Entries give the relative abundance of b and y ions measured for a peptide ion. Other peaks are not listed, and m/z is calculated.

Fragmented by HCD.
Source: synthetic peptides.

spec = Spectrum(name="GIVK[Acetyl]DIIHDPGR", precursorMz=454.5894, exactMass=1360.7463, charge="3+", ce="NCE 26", data=[(171.1128, 24, "b2"), (175.1190, 4, "y1"), (270.1812, 14, "b3"), (291.1432, 7, "y5++"), (329.1932, 70, "y3"), (347.6852, 3, "y6++"), (404.2272, 3, "y7++"), (444.2201, 8, "y4"), (461.7407, 16, "y8++"), (546.7935, 60, "y9++"), (581.2791, 19, "y5"), (596.3276, 100, "y10++"), (694.3631, 11, "y6"), (807.4471, 5, "y7"), (922.4741, 15, "y8")])

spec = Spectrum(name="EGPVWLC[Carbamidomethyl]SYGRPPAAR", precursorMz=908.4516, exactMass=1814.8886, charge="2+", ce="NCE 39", data=[(175.1190, 74, "y1"), (187.0713, 13, "b2"), (246.1561, 5, "y2"), (284.1241, 26, "b3"), (383.1925, 21, "b4"), (414.2459, 11, "y4"), (487.7620, 5, "y9++"), (511.2987, 100, "y5"), (569.2719, 9, "b5"), (682.3559, 5, "b6"), (717.3589, 7, "y12++"), (843.9303, 14, "y15++"), (1134.5472, 10, "y10"), (1247.6313, 6, "y11"), (1305.6045, 5, "b11"), (1532.7791, 4, "y13")])

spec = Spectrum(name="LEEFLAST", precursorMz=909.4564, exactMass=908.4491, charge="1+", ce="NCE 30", data=[(120.0655, 3, "y1"), (207.0975, 10, "y2"), (243.1339, 76, "b2"), (372.1765, 100, "b3"), (519.2449, 54, "b4"), (538.2871, 4, "y5"), (632.3290, 11, "b5"), (703.3661, 7, "b6")])

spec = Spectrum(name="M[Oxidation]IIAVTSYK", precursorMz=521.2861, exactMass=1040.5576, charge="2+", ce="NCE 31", data=[(147.1128, 12, "y1"), (261.1267, 34, "b2"), (310.1761, 11, "y2"), (374.2108, 20, "b3"), (391.2263, 1, "y7++"), (397.2082, 13, "y3"), (445.2479, 1, "b4"), (498.2558, 28, "y4"), (597.3243, 18, "y5"), (668.3614, 69, "y6"), (781.4454, 100, "y7"), (894.5295, 8, "y8")])

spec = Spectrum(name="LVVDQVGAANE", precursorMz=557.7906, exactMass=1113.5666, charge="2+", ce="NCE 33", data=[(148.0604, 85, "y1"), (213.1598, 100, "b2"), (262.1034, 88, "y2"), (312.2282, 17, "b3"), (333.1405, 20, "y3"), (404.1776, 4, "y4"), (427.2551, 14, "b4"), (461.1991, 14, "y5"), (555.3137, 47, "b5"), (560.2675, 10, "y6"), (654.3821, 19, "b6"), (711.4036, 21, "b7"), (782.4407, 19, "b8"), (853.4778, 6, "b9")])